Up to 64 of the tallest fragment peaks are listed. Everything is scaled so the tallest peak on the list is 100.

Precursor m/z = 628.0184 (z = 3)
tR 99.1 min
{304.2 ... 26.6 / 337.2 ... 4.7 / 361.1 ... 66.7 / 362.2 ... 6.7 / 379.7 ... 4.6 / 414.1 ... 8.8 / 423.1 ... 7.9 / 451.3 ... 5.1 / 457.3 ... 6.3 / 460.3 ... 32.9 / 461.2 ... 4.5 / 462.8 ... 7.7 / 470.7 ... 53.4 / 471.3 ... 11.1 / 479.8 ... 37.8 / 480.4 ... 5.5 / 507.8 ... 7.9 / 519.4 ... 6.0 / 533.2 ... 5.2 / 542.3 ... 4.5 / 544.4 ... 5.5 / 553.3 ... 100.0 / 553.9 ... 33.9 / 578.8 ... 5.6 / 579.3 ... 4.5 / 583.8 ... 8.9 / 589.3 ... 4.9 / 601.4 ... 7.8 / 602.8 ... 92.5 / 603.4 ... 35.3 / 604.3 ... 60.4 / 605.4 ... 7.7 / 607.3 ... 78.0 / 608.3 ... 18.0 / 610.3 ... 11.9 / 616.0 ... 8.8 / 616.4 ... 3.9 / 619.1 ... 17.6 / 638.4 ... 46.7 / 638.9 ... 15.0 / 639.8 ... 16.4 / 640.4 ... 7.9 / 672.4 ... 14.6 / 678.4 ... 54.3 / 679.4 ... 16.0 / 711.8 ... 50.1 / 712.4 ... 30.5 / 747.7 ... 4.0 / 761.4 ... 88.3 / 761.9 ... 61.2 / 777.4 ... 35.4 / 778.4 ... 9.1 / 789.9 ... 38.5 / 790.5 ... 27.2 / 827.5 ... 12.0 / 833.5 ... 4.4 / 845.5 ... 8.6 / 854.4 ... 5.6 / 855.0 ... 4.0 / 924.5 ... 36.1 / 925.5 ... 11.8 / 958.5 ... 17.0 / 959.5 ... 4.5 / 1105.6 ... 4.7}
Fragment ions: 304.2 -> y2 +ER, 361.1 -> y3 +G, 460.3 -> y4 +V, 607.3 -> y5 +F, 678.4 -> y6 +A, 777.4 -> y7 +V, 924.5 -> y8 +F, 462.8 -> y8^2+, 519.4 -> y9^2+ +L, 639.8 -> y12^2+ +PGS, 533.2 -> b2 +[+304.2071]-EV, 604.3 -> b3 +A, 845.5 -> b6 +PGS, 958.5 -> b7 +L, 479.8 -> b7^2+, 1105.6 -> b8 +F, 553.3 -> b8^2+, 602.8 -> b9^2+ +V, 638.4 -> b10^2+ +A, 711.8 -> b11^2+ +F, 761.4 -> b12^2+ +V, 789.9 -> b13^2+ +G, 854.4 -> b14^2+ +E, 589.3 -> y5-18, 827.5 -> b6-18, 470.7 -> b7-18^2+, 544.4 -> b8-18^2+, 362.2 -> y3 13C, 461.2 -> y4 13C, 605.4 -> b3 13C, 608.3 -> y5 13C, 679.4 -> y6 13C, 778.4 -> y7 13C, 925.5 -> y8 13C, 959.5 -> b7 13C
Leading candidate: [+304.2071]-EVAPGSLFVAFVGER - 99%
Elemental formula: C81[13C]7H137N19[15N]2O24
Error: +0.7 ppm
Explained intensity: 74%
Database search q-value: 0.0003
Source protein: UDP-N-acetylmuramoyl-tripeptide--D-alanyl-D-alanine ligase (murF, A0A291Q6E9)
Position in protein: 37-51
Organism: Streptomyces formicae
Observed mass: 1881.033 Da

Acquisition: The biological material was derived from Streptomyces formicae. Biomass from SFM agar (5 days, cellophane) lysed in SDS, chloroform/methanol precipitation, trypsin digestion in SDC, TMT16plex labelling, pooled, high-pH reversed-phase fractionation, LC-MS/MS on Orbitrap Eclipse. Experimental condition: material: whole-cell biomass; medium: SFM agar; time: 5 days growth. Enzyme: trypsin. The mass spectrometer used was Orbitrap Eclipse, with CID as the fragmentation method. MS2 resolution: low (0.5 m/z tolerance).